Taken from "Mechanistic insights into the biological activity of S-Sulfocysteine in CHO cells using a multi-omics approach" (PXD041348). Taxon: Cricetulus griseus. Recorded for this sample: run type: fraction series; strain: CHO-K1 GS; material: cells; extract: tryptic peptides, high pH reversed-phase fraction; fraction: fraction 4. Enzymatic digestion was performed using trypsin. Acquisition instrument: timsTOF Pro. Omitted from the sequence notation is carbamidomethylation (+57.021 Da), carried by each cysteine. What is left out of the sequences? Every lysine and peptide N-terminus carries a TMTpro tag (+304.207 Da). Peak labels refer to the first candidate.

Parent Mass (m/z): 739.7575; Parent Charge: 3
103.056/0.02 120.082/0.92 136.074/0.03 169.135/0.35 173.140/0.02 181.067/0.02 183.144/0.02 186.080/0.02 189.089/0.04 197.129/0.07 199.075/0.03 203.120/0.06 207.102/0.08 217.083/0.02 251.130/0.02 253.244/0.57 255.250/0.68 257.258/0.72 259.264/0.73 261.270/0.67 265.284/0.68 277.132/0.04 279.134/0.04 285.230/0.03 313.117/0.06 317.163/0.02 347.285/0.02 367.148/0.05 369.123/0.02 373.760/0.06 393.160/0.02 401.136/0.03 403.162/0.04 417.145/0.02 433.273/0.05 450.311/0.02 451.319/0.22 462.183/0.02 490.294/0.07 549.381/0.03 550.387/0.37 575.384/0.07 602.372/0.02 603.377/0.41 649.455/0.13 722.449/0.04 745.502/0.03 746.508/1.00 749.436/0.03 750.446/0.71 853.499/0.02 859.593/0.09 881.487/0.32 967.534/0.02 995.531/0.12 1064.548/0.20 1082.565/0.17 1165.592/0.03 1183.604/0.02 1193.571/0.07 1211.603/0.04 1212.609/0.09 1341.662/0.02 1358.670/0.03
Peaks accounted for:
451.319  y1
550.387  y2
649.455  y3
746.508  y4
373.760  y4^2
859.593  y5
433.273  b1
490.294  b2
603.377  b3
750.446  b4
881.487  b5
995.531  b6
1082.565  b7
1211.603  b8
1358.670  b9
1064.548  b7-H2O
575.384  a3
722.449  a4
967.534  a6
1183.604  a8
169.135  PV-CO internal
197.129  PV internal
217.083  SE internal
393.160  FMN internal
120.082  imm. F
Assignment: QGLFMNSEFLPVVK
Reliability: high, 99%
Monoisotopic mass: 2216.2524 Da; Precursor mass error: -0.8 ppm; Matched intensity: 52%; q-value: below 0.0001